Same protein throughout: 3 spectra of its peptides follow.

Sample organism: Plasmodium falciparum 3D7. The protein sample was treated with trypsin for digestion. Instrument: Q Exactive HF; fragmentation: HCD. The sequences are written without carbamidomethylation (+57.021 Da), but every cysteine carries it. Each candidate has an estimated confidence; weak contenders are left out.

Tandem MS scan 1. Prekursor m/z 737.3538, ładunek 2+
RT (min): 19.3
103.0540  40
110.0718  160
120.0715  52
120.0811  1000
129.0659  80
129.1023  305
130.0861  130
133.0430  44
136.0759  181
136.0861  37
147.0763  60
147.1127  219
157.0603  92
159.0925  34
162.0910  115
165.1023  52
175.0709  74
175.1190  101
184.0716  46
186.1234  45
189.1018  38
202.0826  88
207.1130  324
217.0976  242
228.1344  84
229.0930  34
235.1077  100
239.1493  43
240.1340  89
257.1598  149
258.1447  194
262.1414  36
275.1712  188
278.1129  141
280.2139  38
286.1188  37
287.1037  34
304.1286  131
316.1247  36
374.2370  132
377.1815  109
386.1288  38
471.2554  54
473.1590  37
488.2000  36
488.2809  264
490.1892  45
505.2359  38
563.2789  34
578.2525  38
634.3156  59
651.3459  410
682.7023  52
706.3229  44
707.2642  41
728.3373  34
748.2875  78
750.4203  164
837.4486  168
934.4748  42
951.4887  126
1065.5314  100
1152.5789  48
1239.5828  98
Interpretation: FSSSNNSVYNVQK (prob. 0.99)
Peak assignments: imm F 120.0811, y1-18 129.1023, y1-17 130.0861, imm Y 136.0759, SS-28 internal 147.0763, y1 147.1127, SS-18 internal 157.0603, SS internal 175.0709, SN-18 internal 184.0716, SN internal 202.0826, a2 207.1130, b2-18 217.0976, VQ internal 228.1344, NN internal 229.0930, b2 235.1077, y2-18 257.1598, y2-17 258.1447, y2 275.1712, YN internal 278.1129, b3-18 304.1286, SNN internal 316.1247, y3 374.2370, VYN internal 377.1815, y4-17 471.2554, y4 488.2809, y5-17 634.3156, y5 651.3459, b7-17 707.2642, y6 750.4203, y7 837.4486, y8 951.4887, y9 1065.5314, y11 1239.5828

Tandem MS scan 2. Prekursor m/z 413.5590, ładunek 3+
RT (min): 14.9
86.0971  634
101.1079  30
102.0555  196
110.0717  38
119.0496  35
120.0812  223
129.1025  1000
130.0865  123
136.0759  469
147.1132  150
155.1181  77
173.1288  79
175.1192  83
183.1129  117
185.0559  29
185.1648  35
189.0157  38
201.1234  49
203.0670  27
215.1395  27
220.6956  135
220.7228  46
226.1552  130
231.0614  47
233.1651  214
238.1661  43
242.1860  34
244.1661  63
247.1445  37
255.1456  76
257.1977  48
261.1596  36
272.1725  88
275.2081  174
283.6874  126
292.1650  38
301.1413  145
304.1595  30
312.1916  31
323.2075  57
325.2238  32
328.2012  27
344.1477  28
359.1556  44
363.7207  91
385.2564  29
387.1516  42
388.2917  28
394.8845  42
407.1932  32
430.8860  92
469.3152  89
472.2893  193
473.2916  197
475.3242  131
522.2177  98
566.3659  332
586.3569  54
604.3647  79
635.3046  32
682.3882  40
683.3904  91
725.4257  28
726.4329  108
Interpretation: YKDDLESIKK (prob. 0.99)
Peak assignments: imm L/I 86.0971, imm K 101.1079, imm E 102.0555, y1-18 129.1025, y1-17 130.0865, imm Y 136.0759, y1 147.1132, y4^2+ 238.1661, y2-18 257.1977, y2 275.2081, b2 292.1650, DDL internal 344.1477, KDD internal 359.1556, y3 388.2917, b3 407.1932, y4 475.3242, b4 522.2177, y5-18 586.3569, y5 604.3647, b5 635.3046

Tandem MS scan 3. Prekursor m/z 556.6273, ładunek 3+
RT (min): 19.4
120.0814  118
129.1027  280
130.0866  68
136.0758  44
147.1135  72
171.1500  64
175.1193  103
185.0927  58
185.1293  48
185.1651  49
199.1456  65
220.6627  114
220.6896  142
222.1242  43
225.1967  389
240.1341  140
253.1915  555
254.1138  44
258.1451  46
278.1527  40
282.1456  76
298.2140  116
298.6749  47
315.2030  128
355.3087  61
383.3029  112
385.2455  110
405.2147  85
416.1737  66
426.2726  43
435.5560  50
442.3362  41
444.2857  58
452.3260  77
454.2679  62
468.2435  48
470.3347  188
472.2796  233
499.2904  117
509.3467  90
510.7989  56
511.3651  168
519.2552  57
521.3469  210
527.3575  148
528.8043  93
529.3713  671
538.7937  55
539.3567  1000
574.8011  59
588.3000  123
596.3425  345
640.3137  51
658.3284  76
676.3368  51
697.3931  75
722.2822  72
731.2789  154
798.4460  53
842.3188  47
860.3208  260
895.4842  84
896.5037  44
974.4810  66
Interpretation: EKFPSSPPTTPPSPAK (prob. 0.99)
Peak assignments: imm F 120.0814, y1-18 129.1027, y1-17 130.0866, y1 147.1135, b2-18 240.1341, b2 258.1451, y6^2+ 298.6749, y3 315.2030, b3 405.2147, y5 499.2904, y12-18^2+ 574.8011, y6 596.3425, b6-18 658.3284, b6 676.3368, y7 697.3931, y8 798.4460, y9 895.4842

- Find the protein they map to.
  Merozoite surface protein 1 (MSP1, Q8I0U8).